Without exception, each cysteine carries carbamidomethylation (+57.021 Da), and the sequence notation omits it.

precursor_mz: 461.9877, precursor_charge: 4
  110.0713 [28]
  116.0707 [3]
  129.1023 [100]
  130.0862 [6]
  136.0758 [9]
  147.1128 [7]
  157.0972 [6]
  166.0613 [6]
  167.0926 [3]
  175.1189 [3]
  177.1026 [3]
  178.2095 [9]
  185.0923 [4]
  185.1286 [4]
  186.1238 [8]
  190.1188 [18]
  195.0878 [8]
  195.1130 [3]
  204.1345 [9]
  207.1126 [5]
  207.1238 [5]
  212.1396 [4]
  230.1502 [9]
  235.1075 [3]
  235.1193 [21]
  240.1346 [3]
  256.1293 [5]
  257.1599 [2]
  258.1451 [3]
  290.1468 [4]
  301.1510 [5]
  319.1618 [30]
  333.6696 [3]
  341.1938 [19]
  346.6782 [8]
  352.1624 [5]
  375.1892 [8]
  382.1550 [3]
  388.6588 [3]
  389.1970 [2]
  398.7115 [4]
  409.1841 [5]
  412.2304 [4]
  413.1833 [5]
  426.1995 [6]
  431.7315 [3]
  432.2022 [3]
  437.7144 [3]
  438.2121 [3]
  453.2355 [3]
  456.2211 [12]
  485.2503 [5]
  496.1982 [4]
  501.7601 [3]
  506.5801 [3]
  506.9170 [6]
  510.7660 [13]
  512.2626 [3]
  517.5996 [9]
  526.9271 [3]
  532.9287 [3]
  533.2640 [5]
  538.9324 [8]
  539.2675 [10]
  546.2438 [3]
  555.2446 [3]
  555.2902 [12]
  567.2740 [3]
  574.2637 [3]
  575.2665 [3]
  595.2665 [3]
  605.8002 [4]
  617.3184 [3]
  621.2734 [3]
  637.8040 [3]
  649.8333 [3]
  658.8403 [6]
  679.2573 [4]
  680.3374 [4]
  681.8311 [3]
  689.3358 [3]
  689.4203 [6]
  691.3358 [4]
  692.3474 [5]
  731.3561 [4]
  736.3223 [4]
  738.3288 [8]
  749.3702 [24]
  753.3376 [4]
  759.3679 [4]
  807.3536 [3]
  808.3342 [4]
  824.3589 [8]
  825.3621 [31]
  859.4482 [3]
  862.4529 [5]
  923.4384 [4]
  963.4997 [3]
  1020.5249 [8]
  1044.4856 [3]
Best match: TKPHM(ox)NVGTIGHVDHGK selected as M+1
Match confidence: high, 90%
Other candidates: -
PTMs: oxidation on M5
Formula: C78H126N26O24S
Stretches of unproven order: T1-K2, H4-M5, N6-V7
Annotated peaks: y1-H2O = 129.10, immonium H = 110.07, y7 = 749.37, y3 = 341.19, y10++ = 510.77, y5 = 555.29, y4 = 456.22, y15+++ isotope = 539.27, b2 = 230.15, y2 = 204.13, y10 = 1020.52, y6++ = 346.68, y15+++ = 538.93, y2-H2O = 186.12, y7++ = 375.19, y1 = 147.11, y1-NH3 = 130.09, y14+++ isotope = 506.92, y8 = 862.45, y6 = 692.35, internal GHVD = 409.18, internal HVD = 352.16, y7-H2O = 731.36, internal PHM(ox)N = 496.20, b2-H2O = 212.14, y14++ = 759.37, internal VGT = 258.15, y9 = 963.50, y4-H2O = 438.21, y14+++ = 506.58, internal PHM(ox) = 382.16, y12++ = 617.32, y10-H2O++ = 501.76, y8++ = 431.73, internal PHM(ox)NV = 595.27, internal VGT-H2O = 240.13, y13-H2O++ = 681.83

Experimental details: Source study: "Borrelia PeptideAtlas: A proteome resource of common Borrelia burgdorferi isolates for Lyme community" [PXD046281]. The sample was taken from Borreliella burgdorferi. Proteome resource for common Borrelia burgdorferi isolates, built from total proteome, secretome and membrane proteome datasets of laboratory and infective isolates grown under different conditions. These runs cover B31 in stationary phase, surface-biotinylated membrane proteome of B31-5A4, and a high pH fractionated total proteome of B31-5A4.